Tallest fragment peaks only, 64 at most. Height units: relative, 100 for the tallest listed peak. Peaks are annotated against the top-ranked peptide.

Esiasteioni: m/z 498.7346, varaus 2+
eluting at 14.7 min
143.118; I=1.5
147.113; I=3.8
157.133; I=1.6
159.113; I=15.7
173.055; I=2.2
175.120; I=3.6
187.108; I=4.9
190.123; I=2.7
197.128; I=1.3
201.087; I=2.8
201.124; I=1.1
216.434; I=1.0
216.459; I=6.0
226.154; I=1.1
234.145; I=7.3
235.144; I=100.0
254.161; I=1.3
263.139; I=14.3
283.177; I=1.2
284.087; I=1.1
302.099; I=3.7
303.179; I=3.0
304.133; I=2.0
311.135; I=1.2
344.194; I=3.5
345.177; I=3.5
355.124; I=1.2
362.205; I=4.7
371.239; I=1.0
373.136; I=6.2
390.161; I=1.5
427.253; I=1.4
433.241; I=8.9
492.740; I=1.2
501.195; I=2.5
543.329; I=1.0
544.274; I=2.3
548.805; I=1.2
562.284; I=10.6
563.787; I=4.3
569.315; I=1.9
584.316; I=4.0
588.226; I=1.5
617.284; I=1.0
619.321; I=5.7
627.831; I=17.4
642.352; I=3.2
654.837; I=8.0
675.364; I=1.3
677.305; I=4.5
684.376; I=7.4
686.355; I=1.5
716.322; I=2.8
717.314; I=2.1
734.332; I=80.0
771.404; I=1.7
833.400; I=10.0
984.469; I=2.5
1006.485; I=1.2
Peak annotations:
235.144  a2
734.332  y7
263.139  b2
562.284  y5
833.400  y8
433.241  y4
234.145  y2
373.136  int(GDEA)
362.205  y3
677.305  y6
147.113  y1
302.099  int(GDE)
345.177  y3-NH3
344.194  y3-H2O
201.087  int(EA)
716.322  y7-H2O
544.274  y5-H2O
173.055  int(GD)
284.087  int(GDE-H2O)
Sequence: YVGDEAQSK - 0.99
Molecular formula: C42H65N11O17; Monoisotopic mass: 995.4560 Da; Error: -1.3 ppm; Explained intensity: 69%; Cleavages seen: 8 of 8; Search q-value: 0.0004; Measured neutral mass: 995.455 Da

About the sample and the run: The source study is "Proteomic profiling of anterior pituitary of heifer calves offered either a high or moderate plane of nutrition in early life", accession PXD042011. Sample organism: Bos taurus. Conditions of this sample: material: anterior pituitary; treatment: high plane of nutrition; time: 21 weeks of age. Digestion was done with trypsin. MS instrument: Q Exactive HF | fragmentation: HCD.